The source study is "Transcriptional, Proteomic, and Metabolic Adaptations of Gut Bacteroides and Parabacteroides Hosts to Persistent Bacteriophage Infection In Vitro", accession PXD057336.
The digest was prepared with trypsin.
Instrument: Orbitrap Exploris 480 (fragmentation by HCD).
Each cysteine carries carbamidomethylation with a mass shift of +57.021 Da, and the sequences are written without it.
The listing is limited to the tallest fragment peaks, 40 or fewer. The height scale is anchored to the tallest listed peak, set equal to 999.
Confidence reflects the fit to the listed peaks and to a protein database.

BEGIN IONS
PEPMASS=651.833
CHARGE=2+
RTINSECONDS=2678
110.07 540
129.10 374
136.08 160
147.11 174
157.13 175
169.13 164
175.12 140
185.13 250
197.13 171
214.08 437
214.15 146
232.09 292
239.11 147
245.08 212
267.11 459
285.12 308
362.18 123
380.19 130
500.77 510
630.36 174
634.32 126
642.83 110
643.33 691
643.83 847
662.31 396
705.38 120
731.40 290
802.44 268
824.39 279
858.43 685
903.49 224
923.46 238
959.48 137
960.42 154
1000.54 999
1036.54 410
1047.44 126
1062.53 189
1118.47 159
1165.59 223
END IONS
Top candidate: SGSAPTATSASLPR [99%]
Modified residues: none
Formula: C53H91N17O21
Intensity explained: 32%
Backbone bonds with an ion: 7 of 13
Observed mass: 1301.651 Da
Fragment ions: [(175.12, "y1"), (214.08, "b3-H2O"), (232.09, "b3"), (285.12, "b4-H2O"), (500.77, "y10^2"), (630.36, "y6"), (642.83, "p-H2O^2"), (731.40, "y7"), (802.44, "y8"), (903.49, "y9"), (1000.54, "y10")]